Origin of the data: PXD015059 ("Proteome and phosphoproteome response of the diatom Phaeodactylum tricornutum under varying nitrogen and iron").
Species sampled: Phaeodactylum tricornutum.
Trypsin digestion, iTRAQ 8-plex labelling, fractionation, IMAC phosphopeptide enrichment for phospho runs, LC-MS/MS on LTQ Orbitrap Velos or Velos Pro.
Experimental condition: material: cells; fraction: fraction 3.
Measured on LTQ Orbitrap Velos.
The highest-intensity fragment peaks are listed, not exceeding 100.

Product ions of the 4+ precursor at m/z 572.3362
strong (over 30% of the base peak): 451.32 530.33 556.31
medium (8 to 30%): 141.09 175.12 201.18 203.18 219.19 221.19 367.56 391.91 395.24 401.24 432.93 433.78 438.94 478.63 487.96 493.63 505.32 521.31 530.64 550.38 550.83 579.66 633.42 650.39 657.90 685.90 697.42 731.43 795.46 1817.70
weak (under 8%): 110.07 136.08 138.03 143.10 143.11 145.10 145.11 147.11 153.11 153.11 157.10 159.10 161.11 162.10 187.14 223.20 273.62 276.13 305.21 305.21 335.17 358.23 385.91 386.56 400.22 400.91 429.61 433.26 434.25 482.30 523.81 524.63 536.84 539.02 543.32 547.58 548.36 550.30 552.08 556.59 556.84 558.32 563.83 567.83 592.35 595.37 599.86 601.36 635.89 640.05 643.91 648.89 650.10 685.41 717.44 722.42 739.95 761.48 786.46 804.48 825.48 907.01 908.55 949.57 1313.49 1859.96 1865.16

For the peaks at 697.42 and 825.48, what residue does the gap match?
Observed difference: 128.06. Matching residue: glutamine (Q). Residue mass: 128.06.

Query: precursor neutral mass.
The m/z less the proton mass (1.00728), all multiplied by 4, is 2285.316 Da.

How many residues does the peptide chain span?
Peptide length = 11 residues.

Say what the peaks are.
451.32 is y1, 550.38 is y2, 697.42 is y3, 825.48 is y4, 543.32 is y6²⁺, 434.25 is b1, 433.78 is b2²⁺, 482.30 is b3²⁺, 550.83 is b4²⁺, 367.56 is b4³⁺, 601.36 is b5²⁺, 401.24 is b5³⁺, 657.90 is b6²⁺, 438.94 is b6³⁺, 731.43 is b7²⁺, 487.96 is b7³⁺, 795.46 is b8²⁺, 530.64 is b8³⁺, 579.66 is b9³⁺, 633.42 is y3-CH4SO, 761.48 is y4-CH4SO, 908.55 is y5-CH4SO, 592.35 is b5-H2O²⁺, 648.89 is b6-H2O²⁺, 722.42 is b7-H2O²⁺, 786.46 is b8-H2O²⁺, 567.83 is parent-H2O⁴⁺, 110.07 is immonium H, 305.21 is cleaved tag

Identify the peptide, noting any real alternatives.
#1 (itraq8)-EK(itraq8)PHTLFQM(ox)VK(itraq8) | 99%